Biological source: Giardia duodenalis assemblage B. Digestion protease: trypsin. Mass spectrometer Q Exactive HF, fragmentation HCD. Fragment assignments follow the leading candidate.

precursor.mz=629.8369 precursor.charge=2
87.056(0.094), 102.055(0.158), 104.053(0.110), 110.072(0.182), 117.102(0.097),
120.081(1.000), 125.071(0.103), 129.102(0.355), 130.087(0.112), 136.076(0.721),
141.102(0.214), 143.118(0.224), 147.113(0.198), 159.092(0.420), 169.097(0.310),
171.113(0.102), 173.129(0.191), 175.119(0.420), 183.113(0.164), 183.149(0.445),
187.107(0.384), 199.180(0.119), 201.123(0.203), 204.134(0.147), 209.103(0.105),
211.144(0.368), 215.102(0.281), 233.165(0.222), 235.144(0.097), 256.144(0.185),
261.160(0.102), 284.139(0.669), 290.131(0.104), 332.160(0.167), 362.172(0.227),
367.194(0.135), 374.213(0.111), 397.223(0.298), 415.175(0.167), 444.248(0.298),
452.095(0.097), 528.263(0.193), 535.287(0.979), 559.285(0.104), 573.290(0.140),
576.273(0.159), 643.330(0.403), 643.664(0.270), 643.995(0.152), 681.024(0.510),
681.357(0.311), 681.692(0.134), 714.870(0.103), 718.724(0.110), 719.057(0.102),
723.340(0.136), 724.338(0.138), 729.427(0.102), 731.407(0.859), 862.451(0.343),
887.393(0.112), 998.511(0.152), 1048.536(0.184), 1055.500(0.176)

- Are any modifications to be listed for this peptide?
  No, none.

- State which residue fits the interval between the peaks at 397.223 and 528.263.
  Peak-to-peak difference 131.040; matches methionine (M), residue mass 131.040.

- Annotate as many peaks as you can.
  147.113 [y1 +K]; 204.134 [y2 +G]; 367.194 [y3 +Y]; 535.287 [y5 +PA]; 731.407 [y7 +PV]; 862.451 [y8 +M]; 1048.536 [y9 +W]; 573.290 [y10^2 +P]; 211.144 [b2 +LP]; 397.223 [b3 +W]; 528.263 [b4 +M]; 129.102 [y1-H2O]; 130.087 [y1-NH3]; 187.107 [y2-NH3]; 183.149 [a2]; 332.160 [internal-PAY]; 104.053 [imm. M]; 136.076 [imm. Y]; 159.092 [imm. W]

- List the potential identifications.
  LPWMPVPAYGK (almost certain, 99%)

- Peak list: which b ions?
  b2, b3 and b4.